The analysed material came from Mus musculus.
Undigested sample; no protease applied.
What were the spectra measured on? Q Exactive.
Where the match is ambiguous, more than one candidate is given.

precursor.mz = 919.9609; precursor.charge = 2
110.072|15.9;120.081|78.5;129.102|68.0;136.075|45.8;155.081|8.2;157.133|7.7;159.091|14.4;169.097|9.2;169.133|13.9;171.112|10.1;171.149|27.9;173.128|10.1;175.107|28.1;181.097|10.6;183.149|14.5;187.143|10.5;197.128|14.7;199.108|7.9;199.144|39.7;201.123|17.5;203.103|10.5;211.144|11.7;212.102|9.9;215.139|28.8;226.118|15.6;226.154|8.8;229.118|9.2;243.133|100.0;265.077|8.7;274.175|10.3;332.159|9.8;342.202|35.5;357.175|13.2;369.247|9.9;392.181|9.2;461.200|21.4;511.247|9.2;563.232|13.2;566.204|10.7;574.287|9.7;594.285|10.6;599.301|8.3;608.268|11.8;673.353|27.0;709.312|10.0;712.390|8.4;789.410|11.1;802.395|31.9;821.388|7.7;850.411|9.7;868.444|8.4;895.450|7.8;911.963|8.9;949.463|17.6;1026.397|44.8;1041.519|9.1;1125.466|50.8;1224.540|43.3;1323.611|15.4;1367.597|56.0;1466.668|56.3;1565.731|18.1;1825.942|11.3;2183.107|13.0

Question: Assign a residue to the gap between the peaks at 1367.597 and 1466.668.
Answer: The gap is 99.071, which matches valine (V), residue mass 99.068.

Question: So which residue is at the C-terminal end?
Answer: Glycine (G)

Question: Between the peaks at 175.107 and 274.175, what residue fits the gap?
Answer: Taking the difference yields 99.068, in agreement with valine (V), residue mass 99.068.

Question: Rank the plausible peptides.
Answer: LEVPAYEFTSDDVVVVG
Assignment confidence: almost certain

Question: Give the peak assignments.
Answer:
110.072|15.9 n/a;120.081|78.5 imm F;129.102|68.0 n/a;136.075|45.8 imm Y;155.081|8.2 n/a;157.133|7.7 n/a;159.091|14.4 n/a;169.097|9.2 int. PA;169.133|13.9 int. VP-28;171.112|10.1 n/a;171.149|27.9 int. VV-28;173.128|10.1 n/a;175.107|28.1 y2;181.097|10.6 n/a;183.149|14.5 n/a;187.143|10.5 n/a;197.128|14.7 int. VP;199.108|7.9 n/a;199.144|39.7 int. VV;201.123|17.5 int. EV-28;203.103|10.5 n/a;211.144|11.7 n/a;212.102|9.9 n/a;215.139|28.8 a2;226.118|15.6 n/a;226.154|8.8 n/a;229.118|9.2 int. EV;243.133|100.0 b2;265.077|8.7 n/a;274.175|10.3 y3;332.159|9.8 int. PAY;342.202|35.5 b3;357.175|13.2 n/a;369.247|9.9 n/a;392.181|9.2 n/a;461.200|21.4 int. PAYE;511.247|9.2 n/a;563.232|13.2 n/a;566.204|10.7 n/a;574.287|9.7 n/a;594.285|10.6 n/a;599.301|8.3 n/a;608.268|11.8 int. PAYEF;673.353|27.0 b6;709.312|10.0 int. PAYEFT;712.390|8.4 n/a;789.410|11.1 n/a;802.395|31.9 b7;821.388|7.7 n/a;850.411|9.7 n/a;868.444|8.4 n/a;895.450|7.8 n/a;911.963|8.9 n/a;949.463|17.6 b8;1026.397|44.8 n/a;1041.519|9.1 n/a;1125.466|50.8 n/a;1224.540|43.3 n/a;1323.611|15.4 n/a;1367.597|56.0 b12;1466.668|56.3 b13;1565.731|18.1 b14;1825.942|11.3 n/a;2183.107|13.0 n/a

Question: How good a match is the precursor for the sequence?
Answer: Error +4.7 ppm vs. calculated m/z 919.9566.

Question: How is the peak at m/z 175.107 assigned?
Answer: The ion at m/z 175.107 is y2, corresponding to the last 2 residues (VG), charge 1+.

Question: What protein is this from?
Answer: Cytochrome b-c1 complex subunit Rieske, mitochondrial (Uqcrfs1, Q9CR68), residues 258 to 274.